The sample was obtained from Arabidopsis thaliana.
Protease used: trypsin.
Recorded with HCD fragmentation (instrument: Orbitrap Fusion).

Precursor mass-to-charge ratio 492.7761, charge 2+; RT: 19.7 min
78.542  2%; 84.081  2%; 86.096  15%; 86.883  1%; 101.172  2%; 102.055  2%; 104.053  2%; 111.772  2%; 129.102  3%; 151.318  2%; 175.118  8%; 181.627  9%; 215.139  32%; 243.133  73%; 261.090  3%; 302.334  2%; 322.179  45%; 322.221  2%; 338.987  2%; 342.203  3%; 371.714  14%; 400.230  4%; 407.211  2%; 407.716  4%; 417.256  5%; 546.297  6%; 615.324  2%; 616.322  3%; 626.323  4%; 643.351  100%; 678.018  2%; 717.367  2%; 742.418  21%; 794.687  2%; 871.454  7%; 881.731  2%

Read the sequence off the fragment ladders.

The precursor at m/z 492.7761, charge 2+, has a neutral mass of 983.538 Da.

y series (read from the C-terminus; start 19.018, water plus a proton):
y1 175.118: +156.100 = R
y3 417.256: +242.138 = a gap that fits E + L/I, or K + N (order open)
y4 546.297: +129.041 = E
y5 643.351: +97.054 = P
y6 742.418: +99.067 = V
y7 871.454: +129.036 = E
The gap from the last y ion to the whole peptide (MH+) is 113.09, which corresponds to L/I

We read the b series from the N-terminus, starting from a proton (1.007):
b2 243.133: +242.126 = a gap that fits E + L/I, or K + N (order open)
b3 342.203: +99.070 = V

Partial sequence: LEVPE[gap 242.138]R. Leu and Ile weigh the same, so both are written L.

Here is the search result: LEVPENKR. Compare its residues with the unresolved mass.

The gap of 242.138 is NK, calculated 242.138.
The peptide's calculated mass is 983.540 Da.

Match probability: 99%
Assignments:
m/z 643.351: y(5)
m/z 243.133: b(2)
m/z 322.179: y(5)(2+)
m/z 215.139: a(2)
m/z 742.418: y(6)
m/z 86.096: immonium L/I
m/z 371.714: y(6)(2+)
m/z 175.118: y(1)
m/z 871.454: y(7)
m/z 546.297: y(4)
m/z 417.256: y(3)
m/z 626.323: y(5)-NH3
m/z 400.230: y(3)-NH3
m/z 342.203: b(3)
m/z 102.055: immonium E
m/z 84.081: immonium K-NH3